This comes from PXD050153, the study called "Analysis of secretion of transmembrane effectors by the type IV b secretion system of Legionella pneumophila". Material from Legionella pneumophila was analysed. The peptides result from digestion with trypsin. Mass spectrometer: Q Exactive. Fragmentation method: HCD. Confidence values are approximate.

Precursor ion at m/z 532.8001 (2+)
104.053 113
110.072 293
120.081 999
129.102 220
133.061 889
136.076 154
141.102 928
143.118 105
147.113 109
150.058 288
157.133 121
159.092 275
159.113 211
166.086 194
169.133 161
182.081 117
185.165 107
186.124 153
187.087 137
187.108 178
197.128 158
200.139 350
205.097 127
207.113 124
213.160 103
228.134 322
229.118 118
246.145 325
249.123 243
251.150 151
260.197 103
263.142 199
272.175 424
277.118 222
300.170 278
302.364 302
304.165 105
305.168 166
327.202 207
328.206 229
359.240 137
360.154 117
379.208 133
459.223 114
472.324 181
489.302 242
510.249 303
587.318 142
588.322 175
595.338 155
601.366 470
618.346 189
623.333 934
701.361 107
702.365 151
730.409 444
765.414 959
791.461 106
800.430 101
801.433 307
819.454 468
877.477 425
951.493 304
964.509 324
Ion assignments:
* 133.061 = y1 +N
* 246.145 = y2 +I
* 251.150 = b2 +HL
* 379.208 = b3 +Q
* 510.249 = b4 +M
* 623.333 = b5 +L
* 819.454 = b7 +PV
* 228.134 = y2-H2O
* 229.118 = y2-NH3
* 327.202 = y3-H2O
* 595.338 = a5
* 791.461 = a7
* 104.053 = M immonium
* 110.072 = H immonium
First choice: HLQMLPVIN, secure
Formula: C48H81N13O12S
Theoretical neutral mass: 1063.5848 Da
Mass error: +0.8 ppm
Share of listed intensity explained: 27%
Bonds covered: 6 of 8
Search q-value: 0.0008
Cleavage: one end was not made by the enzyme
Stretches of unproven order: H1-L2, P6-V7